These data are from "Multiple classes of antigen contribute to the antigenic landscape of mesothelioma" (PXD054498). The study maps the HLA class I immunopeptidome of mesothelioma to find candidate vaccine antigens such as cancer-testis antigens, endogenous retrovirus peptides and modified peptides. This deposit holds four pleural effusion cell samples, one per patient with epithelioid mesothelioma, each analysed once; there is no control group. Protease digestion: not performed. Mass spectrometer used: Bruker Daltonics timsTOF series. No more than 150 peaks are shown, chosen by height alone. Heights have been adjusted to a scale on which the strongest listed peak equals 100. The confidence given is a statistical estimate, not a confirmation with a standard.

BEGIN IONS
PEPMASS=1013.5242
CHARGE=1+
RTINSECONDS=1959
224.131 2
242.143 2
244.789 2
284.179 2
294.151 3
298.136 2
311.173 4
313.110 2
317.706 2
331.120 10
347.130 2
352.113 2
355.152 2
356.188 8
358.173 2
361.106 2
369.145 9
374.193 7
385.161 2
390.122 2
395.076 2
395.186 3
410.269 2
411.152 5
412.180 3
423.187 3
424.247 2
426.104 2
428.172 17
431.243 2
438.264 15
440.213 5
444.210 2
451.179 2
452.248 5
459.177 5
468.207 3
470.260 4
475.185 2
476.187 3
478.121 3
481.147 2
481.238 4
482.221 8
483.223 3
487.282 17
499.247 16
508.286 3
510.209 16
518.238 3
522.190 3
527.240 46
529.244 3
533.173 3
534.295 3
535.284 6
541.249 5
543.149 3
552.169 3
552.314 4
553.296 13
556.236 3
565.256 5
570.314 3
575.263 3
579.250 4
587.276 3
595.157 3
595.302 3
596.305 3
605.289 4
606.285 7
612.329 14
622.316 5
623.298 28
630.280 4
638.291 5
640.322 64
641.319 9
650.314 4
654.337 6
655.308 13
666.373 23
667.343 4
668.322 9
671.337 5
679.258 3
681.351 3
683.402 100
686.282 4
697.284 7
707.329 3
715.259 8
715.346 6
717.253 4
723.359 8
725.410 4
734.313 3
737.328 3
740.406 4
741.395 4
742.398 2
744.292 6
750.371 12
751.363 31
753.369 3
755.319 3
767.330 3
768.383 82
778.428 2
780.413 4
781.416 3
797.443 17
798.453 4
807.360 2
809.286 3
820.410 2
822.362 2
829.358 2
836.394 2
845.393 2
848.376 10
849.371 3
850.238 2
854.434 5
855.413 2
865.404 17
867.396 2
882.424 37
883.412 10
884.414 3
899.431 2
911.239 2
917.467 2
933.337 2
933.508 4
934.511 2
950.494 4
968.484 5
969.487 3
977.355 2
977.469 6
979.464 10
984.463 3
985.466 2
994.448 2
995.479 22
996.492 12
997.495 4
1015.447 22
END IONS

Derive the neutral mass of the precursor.
Neutral mass = 1 × (m/z − 1.00728) = 1012.517 Da.

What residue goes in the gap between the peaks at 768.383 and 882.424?
The two peaks differ by 114.041; this matches asparagine (N), residue mass 114.043.

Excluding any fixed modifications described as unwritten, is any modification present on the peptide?
No, none.

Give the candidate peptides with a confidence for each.
- SENPVLQNI	high

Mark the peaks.
internal LQ: 242.143
internal NPV: 311.173
b3: 331.120
y3-H2O: 356.188
internal NPVL: 424.247
b4: 428.172
internal PVLQ: 438.264
internal ENPV: 440.213
y4-NH3: 470.260
y4: 487.282
a5: 499.247
b5-NH3: 510.209
b5: 527.240
internal PVLQN: 552.314
a6: 612.329
b6-H2O: 622.316
b6-NH3: 623.298
b6: 640.322
b6 M+1: 641.319
y6-NH3: 666.373
y6: 683.402
b7-H2O: 750.371
b7: 768.383
y7-NH3: 780.413
y7-NH3 M+1: 781.416
y7: 797.443
y7 M+1: 798.453
a8: 854.434
b8-NH3: 865.404
b8: 882.424

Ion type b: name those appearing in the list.
b3, b4, b5, b6, b7 and b8.

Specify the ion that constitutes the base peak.
For m/z 683.402, the assignment is y6: the last 6 residues (PVLQNI), charge 1+.